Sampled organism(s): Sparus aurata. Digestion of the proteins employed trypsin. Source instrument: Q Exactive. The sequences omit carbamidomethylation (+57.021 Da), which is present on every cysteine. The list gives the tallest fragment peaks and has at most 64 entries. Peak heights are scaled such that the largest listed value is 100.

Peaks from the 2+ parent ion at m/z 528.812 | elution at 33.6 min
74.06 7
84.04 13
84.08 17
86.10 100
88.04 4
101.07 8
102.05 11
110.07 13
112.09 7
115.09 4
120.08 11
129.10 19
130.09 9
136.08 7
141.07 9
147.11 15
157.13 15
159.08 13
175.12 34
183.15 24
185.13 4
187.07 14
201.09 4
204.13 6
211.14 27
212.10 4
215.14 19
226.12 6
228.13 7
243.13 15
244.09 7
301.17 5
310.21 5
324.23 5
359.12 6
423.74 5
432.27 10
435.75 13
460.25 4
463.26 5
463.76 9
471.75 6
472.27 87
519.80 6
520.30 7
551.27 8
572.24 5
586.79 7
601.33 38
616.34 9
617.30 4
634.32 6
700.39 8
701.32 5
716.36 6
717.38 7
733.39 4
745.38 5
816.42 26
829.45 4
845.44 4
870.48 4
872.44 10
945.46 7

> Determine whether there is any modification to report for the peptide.
Nope.

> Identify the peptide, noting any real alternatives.
IPLVSDTRR
How sure: confident

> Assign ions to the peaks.
imm. T	74.06
imm. L/I	86.10
imm. D	88.04
imm. R-NH3	112.09
y1	175.12
a2	183.15
b2	211.14
int(PLV)	310.21
b3	324.23
y7++	423.74
y3	432.27
y8-H2O++	463.26
y8-NH3++	463.76
y8++	472.27
precursor-H2O++	519.80
precursor-NH3++	520.30
y5-NH3	617.30
y5	634.32
y6-NH3	716.36
y6	733.39
y7-NH3	829.45

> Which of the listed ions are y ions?
y1, y3, y5, y6, y7 and y8.